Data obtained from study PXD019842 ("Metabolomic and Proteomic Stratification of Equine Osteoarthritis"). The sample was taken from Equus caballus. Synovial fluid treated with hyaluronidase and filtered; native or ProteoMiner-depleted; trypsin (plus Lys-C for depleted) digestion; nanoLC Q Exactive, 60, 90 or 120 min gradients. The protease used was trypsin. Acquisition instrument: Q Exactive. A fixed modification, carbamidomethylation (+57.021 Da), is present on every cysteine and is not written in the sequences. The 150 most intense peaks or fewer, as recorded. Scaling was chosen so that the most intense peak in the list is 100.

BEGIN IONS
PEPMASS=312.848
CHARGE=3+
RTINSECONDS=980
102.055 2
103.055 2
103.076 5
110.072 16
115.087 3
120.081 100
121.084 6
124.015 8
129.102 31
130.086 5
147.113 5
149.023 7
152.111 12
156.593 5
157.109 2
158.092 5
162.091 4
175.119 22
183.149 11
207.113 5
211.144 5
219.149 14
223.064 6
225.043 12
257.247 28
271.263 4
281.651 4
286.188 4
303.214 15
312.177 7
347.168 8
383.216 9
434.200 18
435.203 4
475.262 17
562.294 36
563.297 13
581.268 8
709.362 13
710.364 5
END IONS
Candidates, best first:
1) KVFSGDRK, almost certain, 99%
Mods: none
Formula: C41H69N13O12
Calculated monoisotopic mass: 935.5189 Da
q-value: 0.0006
Source protein: Complement component C7 (C7, A0A9L0TLN0)
Observed mass: 935.522 Da
Assignments: 120.081 -> F immonium; 121.084 -> F immonium iso1; 129.102 -> y1-H2O; 130.086 -> y1-NH3; 147.113 -> y1; 152.111 -> y2++; 211.144 -> b2-NH3; 281.651 -> y5++; 286.188 -> y2-NH3; 303.214 -> y2; 475.262 -> y4; 562.294 -> y5; 563.297 -> y5 iso1; 709.362 -> y6; 710.364 -> y6 iso1